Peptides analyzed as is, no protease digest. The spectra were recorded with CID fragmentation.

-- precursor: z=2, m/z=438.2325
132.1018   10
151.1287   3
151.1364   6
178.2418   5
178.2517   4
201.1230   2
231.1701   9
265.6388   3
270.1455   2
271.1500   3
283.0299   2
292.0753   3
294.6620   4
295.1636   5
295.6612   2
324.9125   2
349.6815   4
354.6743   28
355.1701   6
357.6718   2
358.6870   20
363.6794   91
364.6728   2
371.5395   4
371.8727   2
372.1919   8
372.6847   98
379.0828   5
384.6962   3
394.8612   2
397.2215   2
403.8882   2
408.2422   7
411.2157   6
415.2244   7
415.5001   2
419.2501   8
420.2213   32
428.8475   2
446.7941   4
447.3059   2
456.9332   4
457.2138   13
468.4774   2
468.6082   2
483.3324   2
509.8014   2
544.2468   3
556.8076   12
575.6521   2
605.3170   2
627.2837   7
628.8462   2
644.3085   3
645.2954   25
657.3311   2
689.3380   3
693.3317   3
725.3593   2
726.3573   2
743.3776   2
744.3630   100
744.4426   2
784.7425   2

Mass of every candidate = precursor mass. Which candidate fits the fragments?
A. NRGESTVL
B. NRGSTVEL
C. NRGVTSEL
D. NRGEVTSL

A

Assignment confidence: 0.99
Fragment assignments:
* 132.1018 = y1
* 231.1701 = y2
* 419.2501 = y4
* 605.3170 = y6
* 271.1500 = b2
* 457.2138 = b4
* 544.2468 = b5
* 645.2954 = b6
* 744.3630 = b7
* 372.6847 = b7++
* 627.2837 = b6-H2O
* 726.3573 = b7-H2O
* 363.6794 = b7-H2O++
* 201.1230 = int TV